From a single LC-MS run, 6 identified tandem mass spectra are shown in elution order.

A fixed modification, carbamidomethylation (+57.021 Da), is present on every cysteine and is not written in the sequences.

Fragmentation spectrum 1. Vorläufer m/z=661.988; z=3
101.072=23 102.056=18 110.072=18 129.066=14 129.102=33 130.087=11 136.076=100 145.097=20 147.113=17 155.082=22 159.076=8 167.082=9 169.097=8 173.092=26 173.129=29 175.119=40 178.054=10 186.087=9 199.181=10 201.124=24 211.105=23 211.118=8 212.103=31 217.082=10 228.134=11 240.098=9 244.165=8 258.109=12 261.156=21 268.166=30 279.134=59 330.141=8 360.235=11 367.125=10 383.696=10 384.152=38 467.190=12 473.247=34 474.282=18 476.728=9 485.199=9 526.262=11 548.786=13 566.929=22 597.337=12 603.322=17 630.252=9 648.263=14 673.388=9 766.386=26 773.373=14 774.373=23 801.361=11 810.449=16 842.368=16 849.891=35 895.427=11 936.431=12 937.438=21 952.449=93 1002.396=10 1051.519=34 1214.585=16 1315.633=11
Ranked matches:
#1 ATLPNGDTYVGEYENGKR, confident
Modifications: none
Intensity explained: 54%
Bond coverage: 13 of 17
Explained peaks:
- immonium E, 102.056
- immonium Y, 136.076
- a2, 145.097
- b2-H2O, 155.082
- b2, 173.092
- y1, 175.119
- int PN, 212.103
- int DT, 217.082
- b3-H2O, 268.166
- y3, 360.235
- y6++, 383.696
- int PNGD, 384.152
- y4, 474.282
- y8++, 476.728
- int PNGDT, 485.199
- y9++, 526.262
- y15+++, 566.929
- y5, 603.322
- int PNGDTY, 648.263
- y6, 766.386
- y14++, 801.361
- y15++, 849.891
- y7, 895.427
- y8, 952.449
- y9, 1051.519
- y10, 1214.585
- y11, 1315.633

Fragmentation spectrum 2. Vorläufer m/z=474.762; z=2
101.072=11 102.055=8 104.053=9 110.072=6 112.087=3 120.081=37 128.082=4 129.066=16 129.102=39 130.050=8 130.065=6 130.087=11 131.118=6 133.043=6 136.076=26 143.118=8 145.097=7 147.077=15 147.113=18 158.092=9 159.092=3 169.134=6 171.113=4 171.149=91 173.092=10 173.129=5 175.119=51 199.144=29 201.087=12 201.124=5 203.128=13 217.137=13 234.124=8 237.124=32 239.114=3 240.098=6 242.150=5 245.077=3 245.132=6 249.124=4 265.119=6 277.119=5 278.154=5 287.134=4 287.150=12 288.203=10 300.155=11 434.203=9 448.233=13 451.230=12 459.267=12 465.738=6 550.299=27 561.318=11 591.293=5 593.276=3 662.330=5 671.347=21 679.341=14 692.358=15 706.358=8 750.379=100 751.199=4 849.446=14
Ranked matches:
#1 VVAEVFER, confident
Modifications: none
Intensity explained: 52%
Bond coverage: 6 of 7
Explained peaks:
- immonium E, 102.055
- immonium R-NH3, 112.087
- immonium F, 120.081
- int VA-CO, 143.118
- y1-NH3, 158.092
- int VA, 171.113
- a2, 171.149
- int AE-CO, 173.092
- y1, 175.119
- b2, 199.144
- int AE, 201.087
- int FE-CO, 249.124
- int FE, 277.119
- y2-NH3, 287.134
- int VAE, 300.155
- y3-NH3, 434.203
- y3, 451.230
- y4, 550.299
- y5, 679.341
- y6, 750.379
- y7, 849.446

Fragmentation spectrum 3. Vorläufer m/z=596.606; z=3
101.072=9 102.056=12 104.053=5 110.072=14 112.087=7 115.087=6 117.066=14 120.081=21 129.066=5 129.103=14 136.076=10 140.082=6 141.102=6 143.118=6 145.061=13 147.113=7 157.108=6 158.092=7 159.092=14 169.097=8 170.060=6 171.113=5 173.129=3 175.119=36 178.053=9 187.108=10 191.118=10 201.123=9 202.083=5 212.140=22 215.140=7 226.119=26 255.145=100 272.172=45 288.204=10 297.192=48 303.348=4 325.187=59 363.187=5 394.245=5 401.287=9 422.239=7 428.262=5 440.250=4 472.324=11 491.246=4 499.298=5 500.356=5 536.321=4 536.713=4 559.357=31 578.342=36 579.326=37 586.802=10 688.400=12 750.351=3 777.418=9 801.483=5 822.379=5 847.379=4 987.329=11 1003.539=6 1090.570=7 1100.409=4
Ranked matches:
#1 SGGDEDHSSDLESALIR, confident
Modifications: none
Intensity explained: 26%
Bond coverage: 11 of 16
Explained peaks:
- immonium E, 102.056
- immonium H, 110.072
- immonium R-NH3, 112.087
- a2, 117.066
- b2, 145.061
- y1-H2O, 157.108
- y1-NH3, 158.092
- y1, 175.119
- b3, 202.083
- y2, 288.204
- y3, 401.287
- y4, 472.324
- y5, 559.357
- y6, 688.400
- y7, 801.483
- y15++, 822.379
- b10, 987.329
- y9, 1003.539
- y10, 1090.570
- b11, 1100.409

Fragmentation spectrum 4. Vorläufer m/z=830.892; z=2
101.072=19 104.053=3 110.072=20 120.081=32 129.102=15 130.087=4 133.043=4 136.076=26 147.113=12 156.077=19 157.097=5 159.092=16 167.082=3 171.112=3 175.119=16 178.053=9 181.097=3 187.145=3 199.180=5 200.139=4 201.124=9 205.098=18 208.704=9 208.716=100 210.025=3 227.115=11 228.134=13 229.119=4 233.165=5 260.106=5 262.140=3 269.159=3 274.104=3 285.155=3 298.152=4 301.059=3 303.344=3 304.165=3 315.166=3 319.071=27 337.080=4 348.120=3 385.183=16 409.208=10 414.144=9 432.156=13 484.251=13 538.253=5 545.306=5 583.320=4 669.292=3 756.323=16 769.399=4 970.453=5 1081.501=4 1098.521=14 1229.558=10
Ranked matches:
#1 FGVQMQTISMEFDK, confident
Modifications: none
Intensity explained: 30%
Bond coverage: 11 of 13
Explained peaks:
- immonium Q, 101.072
- immonium M, 104.053
- immonium F, 120.081
- y1-H2O, 129.102
- y1-NH3, 130.087
- y1, 147.113
- b2, 205.098
- y2, 262.140
- int GVQ, 285.155
- b3, 304.165
- int SME, 348.120
- y3, 409.208
- y4, 538.253
- y5, 669.292
- y6, 756.323
- y8, 970.453
- y9, 1098.521
- y10, 1229.558

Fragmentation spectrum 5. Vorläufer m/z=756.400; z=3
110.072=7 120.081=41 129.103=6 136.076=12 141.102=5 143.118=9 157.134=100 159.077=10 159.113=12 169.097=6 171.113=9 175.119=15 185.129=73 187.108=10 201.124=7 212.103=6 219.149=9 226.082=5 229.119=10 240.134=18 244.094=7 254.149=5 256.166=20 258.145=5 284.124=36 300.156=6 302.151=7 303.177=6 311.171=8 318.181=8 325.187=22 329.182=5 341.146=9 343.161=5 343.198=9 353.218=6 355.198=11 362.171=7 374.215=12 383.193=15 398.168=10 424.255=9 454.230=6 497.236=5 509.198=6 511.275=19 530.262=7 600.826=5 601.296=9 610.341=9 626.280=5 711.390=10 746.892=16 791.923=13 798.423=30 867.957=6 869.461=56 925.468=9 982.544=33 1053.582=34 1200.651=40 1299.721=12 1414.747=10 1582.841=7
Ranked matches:
#1 AIASVENPADVFAIASTVHAQR, confident
Modifications: none
Intensity explained: 85%
Bond coverage: 17 of 21
Explained peaks:
- immonium H, 110.072
- immonium F, 120.081
- int PA-CO, 141.102
- a2, 157.134
- int AS, 159.077
- int SV-CO, 159.113
- int PA, 169.097
- y1, 175.119
- b2, 185.129
- int SV, 187.108
- int TV, 201.124
- int NP, 212.103
- int EN-H2O, 226.082
- int VE, 229.119
- int ASV-H2O, 240.134
- int EN, 244.094
- b3, 256.166
- int ASV, 258.145
- int PAD, 284.124
- y2, 303.177
- int VFA, 318.181
- b4-H2O, 325.187
- int ENP, 341.146
- int VEN, 343.161
- b4, 343.198
- int DVF, 362.171
- y3, 374.215
- int PADV, 383.193
- int NPAD, 398.168
- b5-H2O, 424.255
- y4, 511.275
- int PADVF, 530.262
- y11++, 600.826
- int PADVFA, 601.296
- y5, 610.341
- y6, 711.390
- y15++, 791.923
- y7, 798.423
- y8, 869.461
- y9, 982.544
- y10, 1053.582
- y11, 1200.651
- y12, 1299.721
- y13, 1414.747
- y15, 1582.841

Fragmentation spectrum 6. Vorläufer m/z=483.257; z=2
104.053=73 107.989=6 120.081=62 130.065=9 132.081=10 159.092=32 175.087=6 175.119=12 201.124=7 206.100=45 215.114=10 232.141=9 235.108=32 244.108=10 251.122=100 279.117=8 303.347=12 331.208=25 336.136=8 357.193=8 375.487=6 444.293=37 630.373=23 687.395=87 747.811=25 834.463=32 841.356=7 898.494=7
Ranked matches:
#1 MFGWLVGR, confident
Modifications: none
Intensity explained: 76%
Bond coverage: 7 of 7
Explained peaks:
- immonium M, 104.053
- immonium F, 120.081
- immonium W, 159.092
- y1, 175.119
- y2-NH3, 215.114
- y2, 232.141
- int GW, 244.108
- a2, 251.122
- b2, 279.117
- y3, 331.208
- b3, 336.136
- int GWL, 357.193
- y4, 444.293
- y5, 630.373
- y6, 687.395
- y7, 834.463

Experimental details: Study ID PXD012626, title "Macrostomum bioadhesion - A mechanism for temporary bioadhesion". Derived from Macrostomum lignano. The sample: strain: DV1; material: tail tissue; extract: deglycosylated. The digest was prepared with trypsin. For these measurements the instrument was Q Exactive and fragmentation was done by HCD.